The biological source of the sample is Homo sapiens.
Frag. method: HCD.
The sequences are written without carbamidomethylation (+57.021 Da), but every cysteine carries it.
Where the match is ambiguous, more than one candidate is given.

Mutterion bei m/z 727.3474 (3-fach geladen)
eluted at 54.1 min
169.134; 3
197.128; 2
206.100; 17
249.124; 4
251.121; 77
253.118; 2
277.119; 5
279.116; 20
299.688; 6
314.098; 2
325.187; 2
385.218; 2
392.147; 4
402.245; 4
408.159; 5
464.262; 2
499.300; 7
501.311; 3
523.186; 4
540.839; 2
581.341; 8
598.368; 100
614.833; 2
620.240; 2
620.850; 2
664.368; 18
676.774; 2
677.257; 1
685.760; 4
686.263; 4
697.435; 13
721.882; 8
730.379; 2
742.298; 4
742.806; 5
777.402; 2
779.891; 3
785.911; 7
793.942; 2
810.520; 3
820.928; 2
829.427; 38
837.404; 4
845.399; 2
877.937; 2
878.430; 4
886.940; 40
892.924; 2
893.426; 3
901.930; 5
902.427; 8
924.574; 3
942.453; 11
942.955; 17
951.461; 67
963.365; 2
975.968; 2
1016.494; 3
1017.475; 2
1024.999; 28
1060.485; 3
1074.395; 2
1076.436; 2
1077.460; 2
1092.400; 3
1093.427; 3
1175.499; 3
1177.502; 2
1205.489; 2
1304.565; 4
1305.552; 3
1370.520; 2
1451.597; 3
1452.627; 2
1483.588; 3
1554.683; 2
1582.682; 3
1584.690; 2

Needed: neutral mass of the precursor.
2179.020 Da, which is the difference m/z − 1.00728 multiplied by 3.

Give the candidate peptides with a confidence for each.
MFEDSQDSCRNLVPVQRV - secure

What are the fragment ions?
169.134 -> internal-VP-CO, 197.128 -> internal-VP, 249.124 -> internal-FE-CO, 251.121 -> a2, 277.119 -> internal-FE, 279.116 -> b2, 299.688 -> y5++, 325.187 -> internal-PVQ, 385.218 -> y3-NH3, 392.147 -> internal-FED, 402.245 -> y3, 408.159 -> b3, 501.311 -> y4, 523.186 -> b4, 540.839 -> y9++, 581.341 -> y5-NH3, 598.368 -> y5, 620.850 -> y10++, 664.368 -> y11++, 685.760 -> b11++, 686.263 -> b11++ iso1, 697.435 -> y6, 721.882 -> y12++, 742.298 -> b12++, 742.806 -> b12++ iso1, 777.402 -> y13-NH3++, 785.911 -> y13++, 810.520 -> y7, 829.427 -> y14++, 877.937 -> y15-H2O++, 878.430 -> y15-NH3++, 886.940 -> y15++, 942.453 -> y16-H2O++, 942.955 -> y16-NH3++, 951.461 -> y16++, 1024.999 -> y17++, 1370.520 -> b11, 1483.588 -> b12